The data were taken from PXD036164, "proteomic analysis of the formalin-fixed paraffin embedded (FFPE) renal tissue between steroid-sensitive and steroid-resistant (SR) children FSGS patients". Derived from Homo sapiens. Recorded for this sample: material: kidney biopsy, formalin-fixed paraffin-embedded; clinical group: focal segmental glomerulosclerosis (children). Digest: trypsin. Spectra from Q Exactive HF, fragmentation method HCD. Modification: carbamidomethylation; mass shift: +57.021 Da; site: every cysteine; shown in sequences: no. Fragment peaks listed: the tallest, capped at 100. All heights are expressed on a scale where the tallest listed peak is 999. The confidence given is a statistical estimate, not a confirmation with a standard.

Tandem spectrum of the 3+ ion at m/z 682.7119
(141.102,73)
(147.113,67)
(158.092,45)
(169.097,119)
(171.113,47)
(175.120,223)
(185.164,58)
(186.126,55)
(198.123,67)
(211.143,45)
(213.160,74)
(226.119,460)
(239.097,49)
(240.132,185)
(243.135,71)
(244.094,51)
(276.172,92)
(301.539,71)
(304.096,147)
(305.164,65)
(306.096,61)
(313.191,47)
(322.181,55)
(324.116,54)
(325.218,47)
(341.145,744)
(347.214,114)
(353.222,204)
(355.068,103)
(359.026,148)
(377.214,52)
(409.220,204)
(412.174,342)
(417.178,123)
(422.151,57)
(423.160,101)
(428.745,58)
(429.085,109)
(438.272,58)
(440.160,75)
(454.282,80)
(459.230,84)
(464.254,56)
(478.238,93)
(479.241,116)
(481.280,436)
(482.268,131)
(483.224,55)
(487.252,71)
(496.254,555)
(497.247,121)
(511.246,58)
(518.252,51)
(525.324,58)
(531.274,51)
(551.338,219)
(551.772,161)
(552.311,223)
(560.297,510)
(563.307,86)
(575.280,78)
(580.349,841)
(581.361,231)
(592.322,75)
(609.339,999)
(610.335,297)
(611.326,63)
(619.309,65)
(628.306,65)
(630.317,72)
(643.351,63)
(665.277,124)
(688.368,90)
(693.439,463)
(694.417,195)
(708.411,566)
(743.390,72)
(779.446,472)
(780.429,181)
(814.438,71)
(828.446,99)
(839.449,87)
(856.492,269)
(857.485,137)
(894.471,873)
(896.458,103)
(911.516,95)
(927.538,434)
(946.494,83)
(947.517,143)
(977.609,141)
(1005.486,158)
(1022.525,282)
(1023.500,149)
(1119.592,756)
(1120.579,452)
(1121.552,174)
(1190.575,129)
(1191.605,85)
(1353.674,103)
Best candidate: PAALQVLYAPQDAVLSSFR
Confidence in the match: 0.99
Chemical formula: C94H148N24O27; Share of listed intensity explained: 60%; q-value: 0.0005; From protein: Sialoadhesin (SIGLEC1, Q9BZZ2); Protein's organism: Homo sapiens; Order taken from the database: P1-A2
Fragment ions: 175.12 -> y1 | 322.18 -> y2 | 409.22 -> y3 | 496.25 -> y4 | 609.34 -> y5 | 708.41 -> y6 | 779.45 -> y7 | 894.47 -> y8 | 1022.53 -> y9 | 1119.59 -> y10 | 560.30 -> y10²⁺ | 1353.67 -> y12 | 169.10 -> b2 | 240.13 -> b3 | 353.22 -> b4 | 481.28 -> b5 | 580.35 -> b6 | 693.44 -> b7 | 856.49 -> b8 | 927.54 -> b9 | 158.09 -> y1-NH3 | 305.16 -> y2-NH3 | 478.24 -> y4-H2O | 592.32 -> y5-NH3 | 1005.49 -> y9-NH3 | 551.77 -> y10-NH3²⁺ | 464.25 -> b5-NH3 | 141.10 -> a2 | 171.11 -> internal-AV | 198.12 -> internal-PQ-CO | 213.16 -> internal-VL | 226.12 -> internal-PQ | 244.09 -> internal-QD | 313.19 -> internal-ALQ | 341.15 -> internal-PQD